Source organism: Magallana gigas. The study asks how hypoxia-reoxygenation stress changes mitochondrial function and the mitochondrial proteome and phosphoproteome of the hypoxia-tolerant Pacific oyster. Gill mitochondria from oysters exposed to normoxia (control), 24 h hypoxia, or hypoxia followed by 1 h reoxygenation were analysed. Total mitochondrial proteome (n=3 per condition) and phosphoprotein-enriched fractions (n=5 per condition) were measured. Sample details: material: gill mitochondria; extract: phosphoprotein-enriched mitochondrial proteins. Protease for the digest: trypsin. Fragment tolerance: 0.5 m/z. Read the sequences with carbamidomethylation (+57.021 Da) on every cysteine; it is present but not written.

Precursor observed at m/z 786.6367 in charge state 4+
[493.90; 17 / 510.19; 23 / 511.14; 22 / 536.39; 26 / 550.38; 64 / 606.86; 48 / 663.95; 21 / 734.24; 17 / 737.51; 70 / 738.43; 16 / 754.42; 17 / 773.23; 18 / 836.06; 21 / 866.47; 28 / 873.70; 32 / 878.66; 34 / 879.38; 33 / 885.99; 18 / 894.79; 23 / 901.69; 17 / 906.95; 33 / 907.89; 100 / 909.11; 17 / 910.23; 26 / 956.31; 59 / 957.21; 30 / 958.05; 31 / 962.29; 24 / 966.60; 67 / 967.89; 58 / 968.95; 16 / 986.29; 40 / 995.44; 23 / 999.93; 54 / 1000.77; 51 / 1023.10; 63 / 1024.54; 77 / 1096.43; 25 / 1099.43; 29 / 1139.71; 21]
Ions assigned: 510.19 y4+; 866.47 y7+; 995.44 y8+; 1096.43 y9+; 836.06 y14++; 966.60 y16++; 1023.10 y17++; 986.29 b9+; 493.90 b9++; 1099.43 b10+; 550.38 b10++; 606.86 b11++; 663.95 b12++; 737.51 b13++; 894.79 b16++; 967.89 b17++; 1024.54 b18++; 1139.71 b20++
Match: HM(+15.99)ITGDAEDILNFVSQFLTEDQLSYLK, probability 90%
Modified residues: oxidation on M2; Monoisotopic mass: 3142.5169 Da; Mass error: +0.3 ppm; Explained intensity: 51%; Bond coverage: 11 of 26; Precursor neutral mass: 3142.518 Da; Order taken from the database: H1-D9, V14-Q16, D21-L23, S24-K27